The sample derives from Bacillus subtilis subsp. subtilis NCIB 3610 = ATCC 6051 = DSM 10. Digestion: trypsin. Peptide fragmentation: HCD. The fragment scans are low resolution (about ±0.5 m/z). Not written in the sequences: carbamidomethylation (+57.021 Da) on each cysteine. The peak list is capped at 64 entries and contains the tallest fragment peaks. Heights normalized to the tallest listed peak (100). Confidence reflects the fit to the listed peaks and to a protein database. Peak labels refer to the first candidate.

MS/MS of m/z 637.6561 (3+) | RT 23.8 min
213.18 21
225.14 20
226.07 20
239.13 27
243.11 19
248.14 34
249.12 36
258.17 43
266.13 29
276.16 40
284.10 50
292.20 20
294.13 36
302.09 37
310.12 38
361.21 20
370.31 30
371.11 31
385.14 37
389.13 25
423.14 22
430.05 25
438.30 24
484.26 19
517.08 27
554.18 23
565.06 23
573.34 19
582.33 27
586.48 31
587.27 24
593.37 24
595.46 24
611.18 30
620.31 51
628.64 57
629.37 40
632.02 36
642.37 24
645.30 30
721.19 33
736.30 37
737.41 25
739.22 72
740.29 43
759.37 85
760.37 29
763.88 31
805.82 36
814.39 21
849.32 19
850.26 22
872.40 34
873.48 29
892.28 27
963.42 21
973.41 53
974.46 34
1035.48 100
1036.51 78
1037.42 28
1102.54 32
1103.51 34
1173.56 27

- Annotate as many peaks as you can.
  284.10 y_2 +HK, 385.14 y_3 +T, 642.37 y_6 +GAE, 739.22 y_7 +P, 370.31 y_7^2+, 582.33 b_4, 736.30 b_6 +PG, 849.32 b_7 +L, 1035.48 b_9 +AD, 763.88 b_14^2+, 814.39 b_15^2+ +T, 266.13 y_2-H2O, 239.13 b_2-NH3, 740.29 y_7 13C, 1036.51 b_9 13C

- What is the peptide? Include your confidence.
  RVYYPGLADHPGAETHK (0.99)

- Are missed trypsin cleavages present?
  Missed cleavage count: 1; located after R1.

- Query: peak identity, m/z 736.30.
  The ion b_6 accounts for m/z 736.30: the first 6 residues (RVYYPG), charge 1+.